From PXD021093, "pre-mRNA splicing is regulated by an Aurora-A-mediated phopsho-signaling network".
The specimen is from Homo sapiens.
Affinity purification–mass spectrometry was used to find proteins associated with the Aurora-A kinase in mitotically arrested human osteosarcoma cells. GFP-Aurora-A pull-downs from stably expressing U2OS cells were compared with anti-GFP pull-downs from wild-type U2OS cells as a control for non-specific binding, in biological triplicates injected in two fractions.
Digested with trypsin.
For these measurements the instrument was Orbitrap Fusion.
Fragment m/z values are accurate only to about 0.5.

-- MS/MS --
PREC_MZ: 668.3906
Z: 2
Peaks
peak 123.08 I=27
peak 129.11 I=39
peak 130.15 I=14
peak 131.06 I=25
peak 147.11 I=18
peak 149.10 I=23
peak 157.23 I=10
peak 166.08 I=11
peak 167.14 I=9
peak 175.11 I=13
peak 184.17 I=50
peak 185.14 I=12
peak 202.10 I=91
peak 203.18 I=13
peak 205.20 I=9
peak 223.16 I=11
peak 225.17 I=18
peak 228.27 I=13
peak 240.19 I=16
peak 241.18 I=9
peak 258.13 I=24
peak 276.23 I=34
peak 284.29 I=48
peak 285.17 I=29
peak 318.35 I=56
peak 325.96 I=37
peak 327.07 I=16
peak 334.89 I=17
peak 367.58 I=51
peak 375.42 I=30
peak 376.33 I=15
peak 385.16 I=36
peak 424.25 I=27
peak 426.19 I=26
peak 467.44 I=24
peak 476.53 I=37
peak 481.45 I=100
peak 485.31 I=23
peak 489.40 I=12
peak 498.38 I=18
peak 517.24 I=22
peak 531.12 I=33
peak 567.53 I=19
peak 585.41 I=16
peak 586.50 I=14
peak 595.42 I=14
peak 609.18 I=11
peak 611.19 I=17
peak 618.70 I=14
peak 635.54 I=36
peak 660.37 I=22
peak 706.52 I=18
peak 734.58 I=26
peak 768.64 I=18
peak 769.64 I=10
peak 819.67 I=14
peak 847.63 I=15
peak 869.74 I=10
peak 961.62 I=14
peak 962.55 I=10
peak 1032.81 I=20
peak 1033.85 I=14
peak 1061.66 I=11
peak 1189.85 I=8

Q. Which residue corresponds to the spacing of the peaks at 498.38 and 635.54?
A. Gap: 137.16 | Match: histidine (H) | Residue mass: 137.06

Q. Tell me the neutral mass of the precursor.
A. In daltons, 1334.767, from (m/z − 1.00728) × 2.

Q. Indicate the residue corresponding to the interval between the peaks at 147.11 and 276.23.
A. Between the peaks lies a gap of 129.12, matching glutamate (E), for which the residue mass is 129.04.

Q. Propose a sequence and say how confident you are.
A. DRLIHVLNVEK
Conf.: 0.98
Close rivals: none

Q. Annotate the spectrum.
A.
- y1 +K, 147.11
- y2 +E, 276.23
- y3 +V, 375.42
- y4 +N, 489.40
- y8^2, 476.53
- y10^2 +RL, 611.19
- b3 +DRL, 385.16
- b4 +I, 498.38
- b5 +H, 635.54
- b5^2, 318.35
- b6 +V, 734.58
- b7 +L, 847.63
- b8 +N, 961.62
- b9^2 +V, 531.12
- b10 +E, 1189.85
- y1-H2O, 129.11
- y5-NH3, 585.41
- b4-NH3 or b8^2, 481.45
- b8 M+1, 962.55

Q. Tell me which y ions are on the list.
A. y1, y2, y3, y4, y8 and y10.

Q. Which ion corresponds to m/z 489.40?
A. That peak, m/z 489.40, is y4: the last 4 residues (NVEK), charge 1+.